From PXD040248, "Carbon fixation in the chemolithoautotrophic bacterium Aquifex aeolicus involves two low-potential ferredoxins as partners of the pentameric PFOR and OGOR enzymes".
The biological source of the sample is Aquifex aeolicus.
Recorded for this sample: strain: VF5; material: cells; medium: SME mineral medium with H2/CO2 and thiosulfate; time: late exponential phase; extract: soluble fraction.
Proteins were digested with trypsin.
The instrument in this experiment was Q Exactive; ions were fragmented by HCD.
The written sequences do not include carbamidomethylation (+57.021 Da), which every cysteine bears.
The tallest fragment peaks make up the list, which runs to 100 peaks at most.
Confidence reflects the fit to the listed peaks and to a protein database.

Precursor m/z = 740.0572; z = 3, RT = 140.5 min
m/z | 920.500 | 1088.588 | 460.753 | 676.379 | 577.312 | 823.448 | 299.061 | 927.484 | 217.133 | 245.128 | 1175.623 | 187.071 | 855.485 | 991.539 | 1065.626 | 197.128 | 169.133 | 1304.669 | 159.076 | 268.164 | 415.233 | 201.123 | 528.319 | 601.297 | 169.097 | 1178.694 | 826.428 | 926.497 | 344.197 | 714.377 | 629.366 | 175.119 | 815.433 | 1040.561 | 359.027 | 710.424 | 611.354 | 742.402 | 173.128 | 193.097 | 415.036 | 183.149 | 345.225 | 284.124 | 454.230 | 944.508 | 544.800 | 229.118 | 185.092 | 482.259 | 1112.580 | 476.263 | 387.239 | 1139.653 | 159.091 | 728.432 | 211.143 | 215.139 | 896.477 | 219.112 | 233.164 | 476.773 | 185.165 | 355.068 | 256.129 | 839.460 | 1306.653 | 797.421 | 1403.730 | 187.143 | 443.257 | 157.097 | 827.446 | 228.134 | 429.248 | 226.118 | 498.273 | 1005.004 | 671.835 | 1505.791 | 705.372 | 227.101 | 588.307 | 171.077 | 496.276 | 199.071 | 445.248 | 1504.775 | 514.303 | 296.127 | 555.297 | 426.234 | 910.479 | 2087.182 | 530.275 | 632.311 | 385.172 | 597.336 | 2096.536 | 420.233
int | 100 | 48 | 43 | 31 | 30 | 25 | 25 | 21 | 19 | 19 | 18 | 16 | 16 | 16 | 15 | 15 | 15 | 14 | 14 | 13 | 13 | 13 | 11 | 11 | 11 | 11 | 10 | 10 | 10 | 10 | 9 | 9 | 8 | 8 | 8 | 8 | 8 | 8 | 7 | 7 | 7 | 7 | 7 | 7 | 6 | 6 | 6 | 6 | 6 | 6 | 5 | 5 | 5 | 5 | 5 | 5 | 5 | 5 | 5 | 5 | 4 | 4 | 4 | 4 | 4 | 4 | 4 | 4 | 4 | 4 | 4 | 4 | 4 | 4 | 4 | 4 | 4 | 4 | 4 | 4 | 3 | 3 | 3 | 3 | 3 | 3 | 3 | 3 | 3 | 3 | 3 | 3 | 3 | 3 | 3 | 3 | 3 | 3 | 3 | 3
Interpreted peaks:
- y1, 175.119
- y3, 345.225
- y4, 476.263
- y5, 577.312
- y6, 676.379
- y7, 823.448
- y8, 920.500
- y8++, 460.753
- y9, 991.539
- y9++, 496.276
- y10, 1088.588
- y10++, 544.800
- y11, 1175.623
- y12, 1304.669
- y13, 1403.730
- y14, 1504.775
- b2, 187.071
- b3, 284.124
- b5, 454.230
- b6, 601.297
- b7, 714.377
- b8, 815.433
- b8-H2O, 797.421
- b9-H2O, 896.477
- a2, 159.076
- a3, 256.129
- a5, 426.234
- int. SP-CO, 157.097
- int. PA, 169.097
- int. PV-CO, 169.133
- int. TV-CO, 173.128
- int. SP, 185.092
- int. IT-CO, 187.143
- int. PV, 197.128
- int. TV, 201.123
- int. IT, 215.139
- int. PF-CO, 217.133
- int. AF, 219.112
- int. EP, 227.101
- int. VE, 229.118
- int. PF, 245.128
- int. PVA, 268.164
- int. PFV, 344.197
- int. ESPA, 385.172
- int. PVAF, 415.233
- int. PVAFI, 528.319
- int. PVAFIT, 629.366
- y14 isotope, 1505.791
Ranking:
#1 GEPVAFITVESPAPFVTMGLR, probability 0.99
Mods: none | Molecular formula: C102H160N24O29S | Source protein: KaiC domain-containing protein (aq_204, O66582) | Taxon: Aquifex aeolicus | Neutral mass: 2217.150 Da | Order not shown by the fragments: G1-E2, V4-A5, G19-L20
Probable second peptide in the scan: KEIEEILPLIITSSAVFTSK [z=3] - y4 482.259, b6 742.402, y8 826.428, b7 855.485, y10 1040.561, b10 1178.694